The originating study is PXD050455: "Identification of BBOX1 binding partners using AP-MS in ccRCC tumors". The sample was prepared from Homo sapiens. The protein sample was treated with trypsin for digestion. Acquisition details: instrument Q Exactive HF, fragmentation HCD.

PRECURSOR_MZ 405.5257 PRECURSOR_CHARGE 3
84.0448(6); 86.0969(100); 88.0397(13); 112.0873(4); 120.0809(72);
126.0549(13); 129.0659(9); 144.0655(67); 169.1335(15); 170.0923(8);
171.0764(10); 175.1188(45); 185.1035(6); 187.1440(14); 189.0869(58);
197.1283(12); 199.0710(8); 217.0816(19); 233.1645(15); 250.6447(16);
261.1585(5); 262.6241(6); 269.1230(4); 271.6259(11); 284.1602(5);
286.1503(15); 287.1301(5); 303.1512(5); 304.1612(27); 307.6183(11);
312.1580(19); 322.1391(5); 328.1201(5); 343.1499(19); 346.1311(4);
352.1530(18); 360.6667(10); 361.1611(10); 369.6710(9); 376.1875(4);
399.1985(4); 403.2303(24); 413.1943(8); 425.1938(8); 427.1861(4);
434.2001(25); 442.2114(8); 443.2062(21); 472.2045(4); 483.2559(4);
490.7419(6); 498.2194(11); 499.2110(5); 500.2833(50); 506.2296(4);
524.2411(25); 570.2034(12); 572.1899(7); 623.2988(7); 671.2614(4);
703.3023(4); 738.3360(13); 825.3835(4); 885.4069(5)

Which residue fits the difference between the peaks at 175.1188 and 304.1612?
The peaks are 129.0424 apart, matching glutamate (E) with residue mass 129.0426.

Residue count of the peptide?
Number of residues: 10.

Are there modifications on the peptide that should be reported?
No reportable modification.

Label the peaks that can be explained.
84.0448 imm. E-H2O, 86.0969 imm. L/I, 88.0397 imm. D, 112.0873 imm. R-NH3, 120.0809 imm. F, 175.1188 y_1, 262.6241 y_4²⁺, 286.1503 y_2-H2O, 287.1301 y_2-NH3, 303.1512 y_5-H2O²⁺, 304.1612 y_2, 312.1580 y_5²⁺, 360.6667 y_6-H2O²⁺, 361.1611 y_6-NH3²⁺, 369.6710 y_6²⁺, 506.2296 y_4-H2O, 524.2411 y_4, 738.3360 y_6

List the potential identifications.
EFSIDVGYER (fairly confident)

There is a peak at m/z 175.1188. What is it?
The ion at m/z 175.1188 is y_1, corresponding to the last residue (R), charge 1+.